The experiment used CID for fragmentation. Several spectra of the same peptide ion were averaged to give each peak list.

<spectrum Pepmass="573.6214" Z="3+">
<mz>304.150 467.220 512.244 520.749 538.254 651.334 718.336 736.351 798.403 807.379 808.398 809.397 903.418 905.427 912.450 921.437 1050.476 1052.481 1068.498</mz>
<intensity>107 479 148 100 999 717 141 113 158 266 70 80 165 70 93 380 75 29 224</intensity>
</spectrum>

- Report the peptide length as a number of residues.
  Number of residues: 15.

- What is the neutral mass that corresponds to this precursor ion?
  The value is 1717.842 Da, the product of (m/z − 1.00728) and 3.

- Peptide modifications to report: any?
  No modifications to list.

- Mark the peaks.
  304.150 [y2], 467.220 [y3], 538.254 [y4], 651.334 [y5], 798.403 [y6], 912.450 [y7], 736.351 [b7], 807.379 [b8], 921.437 [b9], 1068.498 [b10], 718.336 [b7-H2O], 903.418 [b9-H2O], 1050.476 [b10-H2O]

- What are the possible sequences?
  EAGLHDIANFIAYRE
Posterior probability: 0.99
Lower-ranked matches: none

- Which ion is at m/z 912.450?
  At m/z 912.450: y7, corresponding to the last 7 residues (NFIAYRE), charge 1+.

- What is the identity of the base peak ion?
  m/z: 538.254 | Ion: y4 | Description: the last 4 residues (AYRE), charge 1+